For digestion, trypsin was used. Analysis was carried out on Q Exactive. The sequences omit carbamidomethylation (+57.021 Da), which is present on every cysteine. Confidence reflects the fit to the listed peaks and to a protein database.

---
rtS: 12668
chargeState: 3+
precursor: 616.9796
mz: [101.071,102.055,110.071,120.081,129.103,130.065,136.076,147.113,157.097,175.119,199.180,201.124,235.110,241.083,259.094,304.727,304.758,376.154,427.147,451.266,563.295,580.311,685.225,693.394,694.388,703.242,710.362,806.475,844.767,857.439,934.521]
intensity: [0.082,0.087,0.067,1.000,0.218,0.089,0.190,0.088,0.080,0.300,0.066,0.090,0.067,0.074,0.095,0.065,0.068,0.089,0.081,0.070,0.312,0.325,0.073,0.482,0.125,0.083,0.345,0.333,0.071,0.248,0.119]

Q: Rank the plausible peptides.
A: EEADEEVLQILELYR 0.99

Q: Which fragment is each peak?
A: 101.071 imm(Q) | 102.055 a1 | 136.076 imm(Y) | 175.119 y1 | 241.083 b2-H2O | 259.094 b2 | 427.147 b4-H2O | 451.266 y3 | 580.311 y4 | 685.225 b6-H2O | 693.394 y5 | 703.242 b6 | 806.475 y6

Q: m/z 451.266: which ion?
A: The ion y3 gives the peak at m/z 451.266; it corresponds to the last 3 residues (LYR), charge 1+.